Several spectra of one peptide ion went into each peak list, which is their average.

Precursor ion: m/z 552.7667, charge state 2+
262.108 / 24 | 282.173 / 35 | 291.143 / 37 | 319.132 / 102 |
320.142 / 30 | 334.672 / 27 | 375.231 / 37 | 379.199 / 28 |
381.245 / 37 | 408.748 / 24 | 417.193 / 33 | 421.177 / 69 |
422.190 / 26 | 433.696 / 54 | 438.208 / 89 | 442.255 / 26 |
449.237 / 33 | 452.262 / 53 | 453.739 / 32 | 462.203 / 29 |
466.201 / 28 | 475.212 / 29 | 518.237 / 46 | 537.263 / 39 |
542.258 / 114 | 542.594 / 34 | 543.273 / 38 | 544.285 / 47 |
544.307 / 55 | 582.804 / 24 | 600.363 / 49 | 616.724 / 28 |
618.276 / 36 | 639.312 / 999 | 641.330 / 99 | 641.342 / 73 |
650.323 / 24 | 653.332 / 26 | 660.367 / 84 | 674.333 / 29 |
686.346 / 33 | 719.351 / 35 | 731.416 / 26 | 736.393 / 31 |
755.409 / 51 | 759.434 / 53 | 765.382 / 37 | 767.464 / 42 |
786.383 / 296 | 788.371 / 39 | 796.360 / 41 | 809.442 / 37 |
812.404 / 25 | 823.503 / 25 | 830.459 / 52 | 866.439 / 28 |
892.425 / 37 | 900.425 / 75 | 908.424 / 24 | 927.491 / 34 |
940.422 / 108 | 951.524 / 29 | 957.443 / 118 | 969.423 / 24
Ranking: {"FGNFPYGFR": 0.99}
Formula: C55H69N13O12; Monoisotopic mass: 1103.5189 Da; Cleavages seen: 6 of 8; Stretches of unproven order: G7-R9
What each peak is: y3 (379.199), y4 (542.258), y5 (639.312), y6 (786.383), y7 (900.425), y8 (957.443), b3 (319.132), b4 (466.201), y8-NH3 (940.422), a3 (291.143), a4 (438.208)

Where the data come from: The sample derives from Zea mays. Tandem mass spectra were obtained by CID.